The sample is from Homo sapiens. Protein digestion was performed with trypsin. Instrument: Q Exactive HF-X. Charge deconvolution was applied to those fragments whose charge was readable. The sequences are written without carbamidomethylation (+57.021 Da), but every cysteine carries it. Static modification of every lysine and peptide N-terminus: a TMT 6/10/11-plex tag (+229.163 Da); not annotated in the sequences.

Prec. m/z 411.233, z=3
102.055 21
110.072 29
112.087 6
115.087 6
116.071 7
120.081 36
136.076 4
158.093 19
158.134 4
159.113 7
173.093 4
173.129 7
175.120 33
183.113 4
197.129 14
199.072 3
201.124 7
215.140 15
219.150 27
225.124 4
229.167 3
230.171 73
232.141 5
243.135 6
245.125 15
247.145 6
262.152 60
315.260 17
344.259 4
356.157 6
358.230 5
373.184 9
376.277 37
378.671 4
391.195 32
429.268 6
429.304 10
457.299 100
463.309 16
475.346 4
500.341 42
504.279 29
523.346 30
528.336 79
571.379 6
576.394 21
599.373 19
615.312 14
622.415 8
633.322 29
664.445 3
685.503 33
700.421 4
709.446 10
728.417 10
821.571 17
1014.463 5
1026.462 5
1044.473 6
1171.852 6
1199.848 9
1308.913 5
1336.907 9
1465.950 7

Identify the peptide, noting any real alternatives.
INAAEIESR (99%)

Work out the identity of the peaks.
Imm-E 102.055; Imm-R-NH3 112.087; y1-NH3 158.093; y1 175.120; internal EI-CO 215.140; internal EI-H2O 225.124; cleaved tag 230.171; internal EI 243.135; y2-NH3 245.125; y2 262.152; a1 315.260; y3-H2O 373.184; y3 391.195; a2 429.304; b2 457.299; a3 500.341; y4 504.279; b3 528.336; a4 571.379; b4 599.373; y5-H2O 615.312; y5 633.322; a5 700.421; b5 728.417

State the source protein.
Tyrosine-protein phosphatase non-receptor type 11 (PTPN11, Q06124), residues 221 to 229.

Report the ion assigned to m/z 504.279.
The peak at m/z 504.279 belongs to y4, i.e. the last 4 residues (IESR), charge 1+.

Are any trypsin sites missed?
The peptide contains none.

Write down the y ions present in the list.
y1, y2, y3, y4 and y5.